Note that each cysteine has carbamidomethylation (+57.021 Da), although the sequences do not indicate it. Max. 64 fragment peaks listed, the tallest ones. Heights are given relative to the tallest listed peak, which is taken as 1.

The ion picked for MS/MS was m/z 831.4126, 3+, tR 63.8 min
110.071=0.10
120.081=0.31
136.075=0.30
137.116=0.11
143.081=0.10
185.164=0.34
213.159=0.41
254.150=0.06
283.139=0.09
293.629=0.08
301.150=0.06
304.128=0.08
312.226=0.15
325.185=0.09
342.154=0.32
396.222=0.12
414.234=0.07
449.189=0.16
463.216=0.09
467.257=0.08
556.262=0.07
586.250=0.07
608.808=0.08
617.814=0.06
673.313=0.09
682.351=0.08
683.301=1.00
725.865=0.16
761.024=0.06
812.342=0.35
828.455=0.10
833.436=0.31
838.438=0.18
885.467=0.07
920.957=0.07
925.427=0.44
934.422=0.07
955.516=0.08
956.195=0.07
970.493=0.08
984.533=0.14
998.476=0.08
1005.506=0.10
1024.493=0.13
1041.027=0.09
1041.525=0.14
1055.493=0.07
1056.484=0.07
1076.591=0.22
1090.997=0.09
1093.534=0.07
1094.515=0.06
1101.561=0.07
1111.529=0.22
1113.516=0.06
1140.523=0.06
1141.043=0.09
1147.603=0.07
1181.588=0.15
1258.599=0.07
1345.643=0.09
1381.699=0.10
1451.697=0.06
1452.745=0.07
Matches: {"VLVADKSGDVYSFSVLEPHGCGR": 0.99}
Mods: only the fixed ones
Backbone bonds with an ion: 14 of 22
Species: Homo sapiens
Stretches of unproven order: V1-L2, D5-D9, G20-R23
Peak identities: imm(H) = 110.071, imm(F) = 120.081, imm(Y) = 136.075, a2 = 185.164, b2 = 213.159, y5++ = 293.629, b3 = 312.226, y6++ = 342.154, VADK internal = 414.234, y4 = 449.189, y8++ = 463.216, y10++ = 556.262, y5 = 586.250, b12-H2O++ = 608.808, b12++ = 617.814, y12++ = 673.313, b13-H2O++ = 682.351, y6 = 683.301, b14-H2O++ = 725.865, y7 = 812.342, b9 = 885.467, y8 = 925.427, b10 = 984.533, y9 = 1024.493, y19++ = 1055.493, y20++ = 1090.997, y10-H2O = 1093.534, y10-NH3 = 1094.515, y10 = 1111.529, y21++ = 1140.523, b11 = 1147.603, y11 = 1258.599, y12 = 1345.643, b13 = 1381.699, b14-NH3 = 1451.697

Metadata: The sample was sourced from Homo sapiens. Experimental condition: extract: whole proteome; method: triplex SILAC (light/medium/heavy), basic reversed-phase fractionation, Q Exactive; silac mix: light lenalidomide 1 uM, medium lenalidomide 10 uM, heavy DMSO; fraction: 14. The sample was digested using trypsin. The method of fragmentation was HCD.